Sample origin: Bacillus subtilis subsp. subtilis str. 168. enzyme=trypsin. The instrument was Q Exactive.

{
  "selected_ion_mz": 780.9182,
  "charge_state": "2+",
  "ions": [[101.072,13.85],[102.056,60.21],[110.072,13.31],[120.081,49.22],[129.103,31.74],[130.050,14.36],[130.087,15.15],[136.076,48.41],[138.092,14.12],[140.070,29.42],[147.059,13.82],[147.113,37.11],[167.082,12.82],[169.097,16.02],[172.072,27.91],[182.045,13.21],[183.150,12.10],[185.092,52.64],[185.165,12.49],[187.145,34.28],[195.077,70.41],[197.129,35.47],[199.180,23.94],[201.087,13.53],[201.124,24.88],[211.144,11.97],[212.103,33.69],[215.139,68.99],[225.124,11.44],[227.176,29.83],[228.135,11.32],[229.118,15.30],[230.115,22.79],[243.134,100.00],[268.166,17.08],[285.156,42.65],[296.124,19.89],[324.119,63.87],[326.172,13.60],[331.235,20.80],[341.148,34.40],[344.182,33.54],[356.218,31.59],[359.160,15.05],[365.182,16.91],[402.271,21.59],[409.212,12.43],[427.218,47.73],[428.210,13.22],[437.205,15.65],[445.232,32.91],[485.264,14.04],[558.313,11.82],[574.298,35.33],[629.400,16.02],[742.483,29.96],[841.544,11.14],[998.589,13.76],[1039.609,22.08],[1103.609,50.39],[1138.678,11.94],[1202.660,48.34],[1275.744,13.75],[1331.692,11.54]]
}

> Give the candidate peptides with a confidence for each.
GATEVDM[Oxidation]VINIAALK [very high]

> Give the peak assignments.
101.072 = a2, 102.056 = Imm-E, 129.103 = y1-H2O, 130.087 = y1-NH3, 147.113 = y1, 212.103 = b3-H2O, 230.115 = b3, 331.235 = y3, 341.148 = b4-H2O, 359.160 = b4, 402.271 = y4, 629.400 = y6, 742.483 = y7, 841.544 = y8, 1039.609 = y10-CH4SO, 1103.609 = y10, 1138.678 = y11-CH4SO

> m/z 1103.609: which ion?
m/z 1103.609: y10, the last 10 residues (DMVINIAALK), charge 1+.

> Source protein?
Deoxyribose-phosphate aldolase (deoC, P39121), residues 84 to 98.